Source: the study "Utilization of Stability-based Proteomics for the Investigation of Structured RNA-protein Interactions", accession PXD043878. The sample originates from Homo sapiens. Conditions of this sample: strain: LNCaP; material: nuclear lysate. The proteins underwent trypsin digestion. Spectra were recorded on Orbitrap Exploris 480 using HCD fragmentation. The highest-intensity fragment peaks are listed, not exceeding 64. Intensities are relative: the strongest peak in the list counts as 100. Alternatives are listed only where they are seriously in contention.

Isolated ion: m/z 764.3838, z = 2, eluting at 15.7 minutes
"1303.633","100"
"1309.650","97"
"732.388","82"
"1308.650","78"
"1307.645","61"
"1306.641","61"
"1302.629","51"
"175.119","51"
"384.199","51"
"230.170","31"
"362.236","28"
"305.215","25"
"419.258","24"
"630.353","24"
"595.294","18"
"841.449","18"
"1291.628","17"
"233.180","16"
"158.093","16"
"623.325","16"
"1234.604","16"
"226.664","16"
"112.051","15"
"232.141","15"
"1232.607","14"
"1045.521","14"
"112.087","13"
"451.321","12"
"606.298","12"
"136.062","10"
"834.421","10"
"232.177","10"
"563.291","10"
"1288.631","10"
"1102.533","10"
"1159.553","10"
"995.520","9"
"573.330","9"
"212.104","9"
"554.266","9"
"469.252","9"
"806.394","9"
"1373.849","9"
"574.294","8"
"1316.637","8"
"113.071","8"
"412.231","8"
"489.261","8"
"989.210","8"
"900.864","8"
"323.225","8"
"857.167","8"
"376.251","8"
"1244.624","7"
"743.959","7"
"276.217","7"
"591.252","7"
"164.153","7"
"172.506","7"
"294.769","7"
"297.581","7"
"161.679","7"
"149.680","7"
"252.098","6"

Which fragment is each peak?
imm R-NH3: 112.087
y1-NH3: 158.093
y1: 175.119
y2: 232.141
cleaved tag: 305.215
b1: 362.236
y4-CH4SO: 412.231
b2: 419.258
y5-CH4SO: 469.252
b4: 573.330
y7-CH4SO: 623.325
b5: 630.353
parent-CH4SO^2: 732.388
y10-CH4SO: 834.421
b8: 841.449
b10: 995.520
y13-CH4SO: 1045.521
y14-CH4SO: 1102.533

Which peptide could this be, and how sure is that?
[TMTpro]-GGPGGPGGPGGPM[Oxidation]GR
Confidence: 0.99

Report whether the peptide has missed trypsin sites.
No site was missed.

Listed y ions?
y1 and y2.

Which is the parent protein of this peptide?
RNA-binding protein EWS (EWSR1, Q01844), residues 472 to 486.